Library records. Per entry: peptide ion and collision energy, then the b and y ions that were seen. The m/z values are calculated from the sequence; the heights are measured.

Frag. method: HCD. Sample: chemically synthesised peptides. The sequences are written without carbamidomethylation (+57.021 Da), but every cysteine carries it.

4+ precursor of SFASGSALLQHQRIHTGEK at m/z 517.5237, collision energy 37
147.113 ... 999 "y1"
673.868 ... 974 "y11++"
730.410 ... 643 "y12++"
837.955 ... 599 "y15++"
333.177 ... 550 "y3"
235.108 ... 511 "b2"
809.445 ... 488 "y14++"
553.297 ... 423 "y9++"
434.225 ... 422 "y4"
571.283 ... 405 "y5"
617.326 ... 326 "y10++"
765.929 ... 310 "y13++"
968.527 ... 220 "y8"
881.471 ... 209 "y16++"

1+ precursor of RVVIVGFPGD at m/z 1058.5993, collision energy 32
288.119 ... 999 "y3"
771.488 ... 681 "b7"
925.562 ... 465 "b9"
624.419 ... 381 "b6"
567.398 ... 314 "b5"
468.329 ... 300 "b4"
355.245 ... 254 "b3"
435.187 ... 200 "y4"
256.177 ... 130 "b2"
591.277 ... 62 "y6"
868.540 ... 51 "b8"
704.361 ... 24 "y7"

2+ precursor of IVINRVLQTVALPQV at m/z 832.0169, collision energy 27
343.198 ... 999 "y3"
1320.836 ... 672 "b12"
1207.752 ... 109 "b11"
604.380 ... 83 "b11++"
456.282 ... 78 "y4"
1136.715 ... 71 "b10"
519.327 ... 50 "b9++"
568.861 ... 35 "b10++"
246.145 ... 32 "y2"
936.599 ... 29 "b8"
808.540 ... 21 "b7"
1037.647 ... 19 "b9"
527.319 ... 13 "y5"
695.456 ... 11 "b6"
709.448 ... 9 "b13++"
660.922 ... 8 "b12++"
213.160 ... 7 "b2"
626.387 ... 7 "y6"
727.435 ... 6 "y7"
596.388 ... 6 "b5"
468.803 ... 5 "b8++"
855.493 ... 3 "y8"